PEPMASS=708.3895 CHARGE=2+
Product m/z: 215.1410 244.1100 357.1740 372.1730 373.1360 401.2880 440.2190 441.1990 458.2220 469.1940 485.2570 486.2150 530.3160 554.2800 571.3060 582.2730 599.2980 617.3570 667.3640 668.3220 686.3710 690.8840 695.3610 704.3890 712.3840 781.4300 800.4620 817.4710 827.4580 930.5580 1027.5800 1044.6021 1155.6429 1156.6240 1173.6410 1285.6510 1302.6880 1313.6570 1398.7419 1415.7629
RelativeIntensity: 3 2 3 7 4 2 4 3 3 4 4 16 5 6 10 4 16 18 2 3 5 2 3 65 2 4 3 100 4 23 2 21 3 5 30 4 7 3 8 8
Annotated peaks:
mz,ion
401.2880,y3
617.3570,y5
704.3890,y6
817.4710,y7
930.5580,y8
1044.6021,y9
1173.6410,y10
1302.6880,y11
372.1730,b3
486.2150,b4
599.2980,b5
712.3840,b6
686.3710,y6-H2O
1027.5800,y9-NH3
1155.6429,y10-H2O
1156.6240,y10-NH3
1285.6510,y11-NH3
469.1940,b4-NH3
582.2730,b5-NH3
695.3610,b6-NH3
215.1410,a2
458.2220,a4
571.3060,a5
1415.7629,precursor
357.1740,int. ENI
373.1360,int. EEN
Proposed peptides:
- IEENILSSELLR	0.99
Monoisotopic mass: 1414.7668 Da
Precursor neutral mass: 1414.764 Da
Residues whose order the peaks leave open: S8-E9, L10-R12

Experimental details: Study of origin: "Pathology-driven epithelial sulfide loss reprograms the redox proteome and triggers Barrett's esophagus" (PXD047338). Species of origin: Homo sapiens. Recorded for this sample: material: esophageal biopsy. Cleaved with trypsin. The instrument was timsTOF Pro 2.